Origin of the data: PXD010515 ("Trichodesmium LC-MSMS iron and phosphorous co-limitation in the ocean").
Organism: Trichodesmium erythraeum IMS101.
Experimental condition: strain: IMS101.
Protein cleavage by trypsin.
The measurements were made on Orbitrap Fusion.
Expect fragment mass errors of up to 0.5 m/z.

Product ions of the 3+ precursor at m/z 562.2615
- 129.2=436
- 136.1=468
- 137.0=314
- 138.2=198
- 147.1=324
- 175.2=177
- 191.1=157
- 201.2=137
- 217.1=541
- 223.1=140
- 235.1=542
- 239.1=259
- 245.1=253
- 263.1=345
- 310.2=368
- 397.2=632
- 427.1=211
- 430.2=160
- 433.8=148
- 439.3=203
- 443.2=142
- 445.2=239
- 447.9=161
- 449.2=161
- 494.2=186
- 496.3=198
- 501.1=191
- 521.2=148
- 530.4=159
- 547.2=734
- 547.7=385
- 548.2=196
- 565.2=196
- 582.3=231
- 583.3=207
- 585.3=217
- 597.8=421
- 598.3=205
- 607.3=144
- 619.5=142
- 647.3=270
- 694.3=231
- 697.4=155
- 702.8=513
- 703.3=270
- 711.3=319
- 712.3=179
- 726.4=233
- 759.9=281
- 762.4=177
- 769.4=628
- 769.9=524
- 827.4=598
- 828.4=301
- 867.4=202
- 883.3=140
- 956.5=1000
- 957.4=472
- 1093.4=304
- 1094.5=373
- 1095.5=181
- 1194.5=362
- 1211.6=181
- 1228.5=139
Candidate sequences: {"FDEVTHETTEVSYK": 0.99}
Calculated mass: 1683.7628 Da
Bond coverage: 12 of 13
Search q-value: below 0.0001
Order not shown by the fragments: T9-E10
Assignments: 147.1 is y1, 310.2 is y2, 397.2 is y3, 496.3 is y4, 726.4 is y6, 827.4 is y7, 956.5 is y8, 1093.4 is y9, 547.2 is y9^2, 1194.5 is y10, 597.8 is y10^2, 647.3 is y11^2, 769.4 is y13^2, 263.1 is b2, 607.3 is y5-18, 245.1 is b2-18, 711.3 is b6-18, 235.1 is a2, 136.1 is immonium Y, 712.3 is b6-18 13C, 828.4 is y7 13C, 957.4 is y8 13C